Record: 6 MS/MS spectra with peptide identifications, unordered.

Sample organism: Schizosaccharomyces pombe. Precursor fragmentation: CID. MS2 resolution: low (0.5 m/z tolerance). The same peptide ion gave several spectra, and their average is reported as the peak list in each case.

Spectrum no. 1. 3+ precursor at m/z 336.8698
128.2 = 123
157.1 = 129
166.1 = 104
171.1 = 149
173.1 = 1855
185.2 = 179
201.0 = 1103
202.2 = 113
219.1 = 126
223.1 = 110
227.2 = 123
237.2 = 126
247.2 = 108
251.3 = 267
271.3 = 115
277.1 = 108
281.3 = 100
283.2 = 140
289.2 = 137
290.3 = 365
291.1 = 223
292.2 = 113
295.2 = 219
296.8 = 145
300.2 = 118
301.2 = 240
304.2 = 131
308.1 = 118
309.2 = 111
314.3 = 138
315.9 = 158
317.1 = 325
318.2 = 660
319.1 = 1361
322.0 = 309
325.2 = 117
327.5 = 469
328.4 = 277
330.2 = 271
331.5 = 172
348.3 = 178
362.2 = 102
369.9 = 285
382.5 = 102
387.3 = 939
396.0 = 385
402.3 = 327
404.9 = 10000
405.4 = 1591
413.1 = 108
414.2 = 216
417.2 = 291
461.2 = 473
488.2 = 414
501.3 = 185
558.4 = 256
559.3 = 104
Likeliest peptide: SLLHGVLNR, 99%
Fragment ions:
  404.9 y7(2+)
  173.1 a2
  201.0 b2
  402.3 y3
  251.3 y4(2+)
  558.4 y5
  559.3 y5 13C

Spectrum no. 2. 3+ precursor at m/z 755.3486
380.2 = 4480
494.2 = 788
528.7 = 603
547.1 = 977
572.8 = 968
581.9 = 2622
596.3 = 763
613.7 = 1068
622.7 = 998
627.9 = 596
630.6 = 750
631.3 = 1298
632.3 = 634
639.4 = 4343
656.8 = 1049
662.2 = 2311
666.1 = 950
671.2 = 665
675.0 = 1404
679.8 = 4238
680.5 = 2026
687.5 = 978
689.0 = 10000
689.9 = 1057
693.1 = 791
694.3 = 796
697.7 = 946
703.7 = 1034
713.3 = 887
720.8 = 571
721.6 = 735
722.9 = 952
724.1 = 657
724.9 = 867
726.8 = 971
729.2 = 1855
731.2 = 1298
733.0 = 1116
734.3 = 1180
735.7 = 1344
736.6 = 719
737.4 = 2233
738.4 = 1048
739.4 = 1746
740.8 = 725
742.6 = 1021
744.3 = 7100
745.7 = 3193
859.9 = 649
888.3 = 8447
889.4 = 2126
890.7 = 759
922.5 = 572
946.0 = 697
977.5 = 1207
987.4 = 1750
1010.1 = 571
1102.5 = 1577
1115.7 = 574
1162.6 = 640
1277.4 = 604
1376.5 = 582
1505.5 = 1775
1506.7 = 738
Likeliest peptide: RQFDSVDENADVEPPESTTK, 90%
Fragment ions:
  689.0 b12(2+)
  888.3 y8
  744.3 b13-H2O(2+)
  380.2 y7(2+)
  639.4 b11(2+)
  679.8 b12-H2O(2+)
  581.9 b10(2+)
  662.2 y6
  889.4 y8 13C
  1505.5 b13
  987.4 y9
  1102.5 y10
  547.1 b4
  572.8 b10-H2O(2+)
  494.2 y9(2+)
  1506.7 b13 13C
  1277.4 b11
  1376.5 b12

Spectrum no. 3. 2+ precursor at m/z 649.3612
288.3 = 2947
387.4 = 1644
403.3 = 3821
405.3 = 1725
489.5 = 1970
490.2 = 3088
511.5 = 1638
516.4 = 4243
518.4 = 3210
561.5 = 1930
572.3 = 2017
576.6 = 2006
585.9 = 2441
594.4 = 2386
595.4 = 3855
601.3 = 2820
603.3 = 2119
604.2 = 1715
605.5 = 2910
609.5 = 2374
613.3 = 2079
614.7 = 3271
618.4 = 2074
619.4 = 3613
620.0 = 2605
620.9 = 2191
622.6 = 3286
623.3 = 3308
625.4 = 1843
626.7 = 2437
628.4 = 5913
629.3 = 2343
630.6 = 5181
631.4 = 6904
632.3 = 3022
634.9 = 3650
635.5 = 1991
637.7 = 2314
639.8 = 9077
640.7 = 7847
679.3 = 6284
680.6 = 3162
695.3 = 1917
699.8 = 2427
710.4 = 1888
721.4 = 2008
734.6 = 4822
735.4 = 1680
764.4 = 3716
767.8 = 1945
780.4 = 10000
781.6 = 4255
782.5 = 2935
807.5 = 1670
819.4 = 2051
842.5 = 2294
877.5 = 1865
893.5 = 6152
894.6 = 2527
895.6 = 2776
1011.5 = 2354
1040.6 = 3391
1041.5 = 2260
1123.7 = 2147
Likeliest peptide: SGLFLTYLDLR, 99%
Fragment ions:
  780.4 y6
  679.3 y5
  893.5 y7
  781.6 y6 13C
  516.4 y4
  403.3 y3
  764.4 b7-H2O
  619.4 b6
  1040.6 y8
  518.4 b5
  288.3 y2
  601.3 b6-H2O
  895.6 b8
  894.6 y7 13C
  1041.5 y8 13C
  1123.7 b10
  877.5 b8-H2O
  405.3 b4

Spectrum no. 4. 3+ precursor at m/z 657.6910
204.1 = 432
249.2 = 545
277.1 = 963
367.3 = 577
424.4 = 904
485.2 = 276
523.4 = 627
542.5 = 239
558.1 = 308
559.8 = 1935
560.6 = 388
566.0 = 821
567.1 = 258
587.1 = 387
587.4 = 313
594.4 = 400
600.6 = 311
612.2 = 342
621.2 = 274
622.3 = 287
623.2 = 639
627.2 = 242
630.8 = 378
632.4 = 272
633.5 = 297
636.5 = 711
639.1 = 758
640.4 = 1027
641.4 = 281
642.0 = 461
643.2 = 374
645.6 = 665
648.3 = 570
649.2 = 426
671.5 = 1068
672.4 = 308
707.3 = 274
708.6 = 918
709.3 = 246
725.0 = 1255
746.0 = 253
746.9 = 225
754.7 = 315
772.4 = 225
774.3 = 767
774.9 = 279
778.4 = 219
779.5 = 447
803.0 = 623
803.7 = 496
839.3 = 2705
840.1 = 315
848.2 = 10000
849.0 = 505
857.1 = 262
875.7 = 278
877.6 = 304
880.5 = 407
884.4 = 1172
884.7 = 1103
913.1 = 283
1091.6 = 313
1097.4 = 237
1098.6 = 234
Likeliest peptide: LYPIALTTFATANAVGYGK, 99%
Fragment ions:
  848.2 y17(2+)
  839.3 y17-H2O(2+)
  725.0 b14(2+)
  884.4 b17(2+)
  671.5 b6
  277.1 b2
  708.6 y7
  424.4 y4
  523.4 y5
  367.3 y3
  249.2 a2
  779.5 y8
  204.1 y2
  880.5 y9
  594.4 y6
  1091.6 b10
  600.6 y12(2+)
  672.4 b6 13C

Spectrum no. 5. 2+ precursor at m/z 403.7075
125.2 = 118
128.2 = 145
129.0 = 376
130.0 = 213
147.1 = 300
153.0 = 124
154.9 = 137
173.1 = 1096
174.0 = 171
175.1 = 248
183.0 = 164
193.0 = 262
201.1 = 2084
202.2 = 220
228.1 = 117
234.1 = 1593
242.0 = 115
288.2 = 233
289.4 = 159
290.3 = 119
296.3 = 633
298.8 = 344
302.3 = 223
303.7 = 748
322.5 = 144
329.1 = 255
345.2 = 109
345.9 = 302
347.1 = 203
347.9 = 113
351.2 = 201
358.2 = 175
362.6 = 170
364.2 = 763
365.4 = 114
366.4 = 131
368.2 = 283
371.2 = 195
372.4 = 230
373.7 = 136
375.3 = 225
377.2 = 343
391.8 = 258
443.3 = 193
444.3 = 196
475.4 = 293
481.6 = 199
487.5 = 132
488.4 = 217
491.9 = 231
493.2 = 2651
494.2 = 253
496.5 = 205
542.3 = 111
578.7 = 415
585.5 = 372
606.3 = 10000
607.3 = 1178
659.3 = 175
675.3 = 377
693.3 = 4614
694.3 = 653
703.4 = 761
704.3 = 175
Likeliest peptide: ISIEC(cam)GK, 99%
Fragment ions:
  606.3 y5
  693.3 y6
  493.2 y4
  201.1 b2
  607.3 y5 13C
  173.1 a2
  364.2 y3
  303.7 y5(2+)
  694.3 y6 13C
  296.3 b3-H2O
  675.3 y6-H2O
  129.0 y1-H2O
  147.1 y1
  494.2 y4 13C
  365.4 y3 13C

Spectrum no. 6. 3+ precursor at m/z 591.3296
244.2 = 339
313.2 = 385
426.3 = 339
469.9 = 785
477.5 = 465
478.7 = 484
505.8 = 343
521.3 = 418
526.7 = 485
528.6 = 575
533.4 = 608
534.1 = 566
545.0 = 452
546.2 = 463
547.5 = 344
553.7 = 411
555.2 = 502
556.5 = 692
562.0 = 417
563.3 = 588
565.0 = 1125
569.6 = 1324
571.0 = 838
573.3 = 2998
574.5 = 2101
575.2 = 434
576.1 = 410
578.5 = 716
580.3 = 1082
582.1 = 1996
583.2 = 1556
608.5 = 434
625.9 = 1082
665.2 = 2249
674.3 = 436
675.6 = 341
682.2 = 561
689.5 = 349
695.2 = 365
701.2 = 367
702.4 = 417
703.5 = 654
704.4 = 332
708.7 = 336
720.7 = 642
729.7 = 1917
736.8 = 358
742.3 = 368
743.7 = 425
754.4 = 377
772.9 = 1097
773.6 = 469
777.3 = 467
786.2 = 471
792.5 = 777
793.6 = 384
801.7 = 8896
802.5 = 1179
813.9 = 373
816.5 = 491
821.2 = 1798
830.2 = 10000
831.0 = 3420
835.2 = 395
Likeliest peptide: LGGSEYVLHLFAQIPK, 99%
Fragment ions:
  830.2 y15(2+)
  801.7 y14(2+)
  665.2 y11(2+)
  729.7 y12(2+)
  821.2 y15-H2O(2+)
  772.9 y13(2+)
  703.5 y6
  816.5 y7
  244.2 y2
  704.4 y6 13C